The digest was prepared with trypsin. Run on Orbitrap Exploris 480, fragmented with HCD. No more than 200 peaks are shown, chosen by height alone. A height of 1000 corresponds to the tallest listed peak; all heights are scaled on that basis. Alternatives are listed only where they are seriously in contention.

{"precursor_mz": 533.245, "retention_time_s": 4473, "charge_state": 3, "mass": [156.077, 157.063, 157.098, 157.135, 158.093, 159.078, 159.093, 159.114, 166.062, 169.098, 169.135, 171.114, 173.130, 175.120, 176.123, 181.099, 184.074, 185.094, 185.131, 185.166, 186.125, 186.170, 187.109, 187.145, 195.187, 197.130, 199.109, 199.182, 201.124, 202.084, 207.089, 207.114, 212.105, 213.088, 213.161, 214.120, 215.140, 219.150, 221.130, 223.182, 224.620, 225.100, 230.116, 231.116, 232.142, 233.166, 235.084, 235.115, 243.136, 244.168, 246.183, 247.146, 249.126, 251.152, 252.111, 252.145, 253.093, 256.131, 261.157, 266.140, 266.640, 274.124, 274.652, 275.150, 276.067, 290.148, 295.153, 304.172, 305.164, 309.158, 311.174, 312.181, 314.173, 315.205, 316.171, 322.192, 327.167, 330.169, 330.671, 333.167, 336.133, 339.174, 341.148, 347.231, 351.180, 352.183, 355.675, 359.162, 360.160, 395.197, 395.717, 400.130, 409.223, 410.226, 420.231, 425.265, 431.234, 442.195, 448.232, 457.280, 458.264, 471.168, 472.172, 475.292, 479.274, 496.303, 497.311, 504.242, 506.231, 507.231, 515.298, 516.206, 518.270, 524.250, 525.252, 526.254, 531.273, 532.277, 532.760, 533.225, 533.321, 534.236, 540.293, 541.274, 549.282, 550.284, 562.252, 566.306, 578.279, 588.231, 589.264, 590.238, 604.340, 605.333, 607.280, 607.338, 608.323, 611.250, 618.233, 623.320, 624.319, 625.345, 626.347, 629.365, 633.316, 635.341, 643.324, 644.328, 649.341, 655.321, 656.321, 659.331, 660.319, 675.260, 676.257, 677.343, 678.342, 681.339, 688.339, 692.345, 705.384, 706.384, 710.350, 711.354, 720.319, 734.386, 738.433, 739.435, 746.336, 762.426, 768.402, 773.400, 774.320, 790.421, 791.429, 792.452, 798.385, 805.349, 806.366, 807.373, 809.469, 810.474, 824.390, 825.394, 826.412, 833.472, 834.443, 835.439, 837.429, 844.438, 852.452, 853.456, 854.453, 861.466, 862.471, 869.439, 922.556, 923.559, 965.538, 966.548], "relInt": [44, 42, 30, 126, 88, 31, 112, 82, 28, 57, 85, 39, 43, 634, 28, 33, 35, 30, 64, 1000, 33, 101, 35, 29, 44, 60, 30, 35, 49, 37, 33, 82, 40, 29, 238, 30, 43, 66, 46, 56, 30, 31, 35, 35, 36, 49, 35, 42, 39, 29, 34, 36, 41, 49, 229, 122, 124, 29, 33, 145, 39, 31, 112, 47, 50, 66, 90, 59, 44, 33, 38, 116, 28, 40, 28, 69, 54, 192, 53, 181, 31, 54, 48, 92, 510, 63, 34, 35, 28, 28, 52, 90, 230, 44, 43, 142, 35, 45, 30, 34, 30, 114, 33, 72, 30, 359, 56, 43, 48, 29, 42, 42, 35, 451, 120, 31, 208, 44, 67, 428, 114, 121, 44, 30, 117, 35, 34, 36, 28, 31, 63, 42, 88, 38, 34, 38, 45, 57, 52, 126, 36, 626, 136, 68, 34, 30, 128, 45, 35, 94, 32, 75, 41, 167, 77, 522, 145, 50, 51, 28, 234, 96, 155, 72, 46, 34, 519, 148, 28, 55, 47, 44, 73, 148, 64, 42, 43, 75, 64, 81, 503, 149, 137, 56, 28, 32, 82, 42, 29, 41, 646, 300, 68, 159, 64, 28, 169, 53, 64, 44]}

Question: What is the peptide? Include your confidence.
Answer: DHM[+15.9949]AFGVNSVDSFR, 98%

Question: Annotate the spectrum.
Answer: 175.12 y1, 524.25 y4, 409.22 y3, 675.26 b6, 710.35 y6, 824.39 y7, 623.32 y5, 253.09 b2, 525.25 y4 13C, 471.17 b4, 400.13 b3, 158.09 y1-NH3, 807.37 y7-NH3, 774.32 b7, 711.35 y6 13C, 322.19 y2, 806.37 y7-H2O, 825.39 y7 13C, 618.23 b5, 506.23 y4-H2O, 410.23 y3 13C, 305.16 y2-NH3, 590.24 a5, 624.32 y5 13C, 235.08 b2-H2O, 355.68 y6^2, 472.17 b4 13C, 336.13 b3-CH4SO, 225.10 a2, 526.25 y4 13C2, 507.23 y4-H2O 13C, 746.34 a7, 692.35 y6-H2O, 176.12 y1 13C

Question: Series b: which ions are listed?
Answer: b2, b3, b4, b5, b6 and b7.

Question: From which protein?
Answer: Low molecular mass lipoprotein 3 (LP3, Q00802), residues 181 to 194; number of other genes with the same peptide: 6.

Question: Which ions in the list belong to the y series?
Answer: y1, y2, y3, y4, y5, y6 and y7.

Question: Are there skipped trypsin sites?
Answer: There are none.